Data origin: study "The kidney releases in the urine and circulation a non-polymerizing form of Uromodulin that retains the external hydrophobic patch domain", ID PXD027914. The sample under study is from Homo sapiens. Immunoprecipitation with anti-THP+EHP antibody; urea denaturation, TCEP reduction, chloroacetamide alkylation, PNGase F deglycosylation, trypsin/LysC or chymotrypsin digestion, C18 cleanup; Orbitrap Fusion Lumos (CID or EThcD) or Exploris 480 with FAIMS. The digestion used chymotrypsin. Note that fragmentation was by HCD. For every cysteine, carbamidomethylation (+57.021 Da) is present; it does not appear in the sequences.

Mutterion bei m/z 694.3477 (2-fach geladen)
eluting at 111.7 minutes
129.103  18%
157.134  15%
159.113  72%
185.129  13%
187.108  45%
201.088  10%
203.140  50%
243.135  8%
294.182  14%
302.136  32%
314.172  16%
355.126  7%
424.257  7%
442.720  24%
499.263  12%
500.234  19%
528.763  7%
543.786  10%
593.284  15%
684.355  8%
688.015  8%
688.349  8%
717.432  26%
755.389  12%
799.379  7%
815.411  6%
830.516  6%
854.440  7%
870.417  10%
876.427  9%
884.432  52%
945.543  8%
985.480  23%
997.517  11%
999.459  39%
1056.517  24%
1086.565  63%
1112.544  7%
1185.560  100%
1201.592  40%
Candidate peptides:
- SVDPLDRAMAELA 99%
Protein match: Gelsolin (GSN, P06396) | Measured neutral mass: 1386.681 Da
What each peak is: [(203.140, "y2"), (876.427, "y8"), (1086.565, "y10"), (543.786, "y10(2+)"), (1201.592, "y11"), (187.108, "b2"), (302.136, "b3"), (854.440, "b8"), (985.480, "b9"), (1056.517, "b10"), (528.763, "b10(2+)"), (1185.560, "b11"), (593.284, "b11(2+)"), (185.129, "y2-H2O"), (314.172, "y3-H2O"), (159.113, "a2"), (201.088, "int(AE)"), (243.135, "int(EL)"), (684.355, "int(PLDRAM)")]